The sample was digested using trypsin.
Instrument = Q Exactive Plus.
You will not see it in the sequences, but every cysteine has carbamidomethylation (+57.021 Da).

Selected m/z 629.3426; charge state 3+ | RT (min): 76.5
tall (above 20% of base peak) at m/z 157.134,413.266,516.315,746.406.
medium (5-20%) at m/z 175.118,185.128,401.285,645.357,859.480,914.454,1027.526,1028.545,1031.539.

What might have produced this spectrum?
LAEEKEVDLLTEDILR (0.99)

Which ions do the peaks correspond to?
175.118 -> y1 +R, 401.285 -> y3 +IL, 516.315 -> y4 +D, 645.357 -> y5 +E, 746.406 -> y6 +T, 859.480 -> y7 +L, 185.128 -> b2 +LA, 914.454 -> b8, 1027.526 -> b9 +L, 157.134 -> a2

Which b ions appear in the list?
b2, b8 and b9.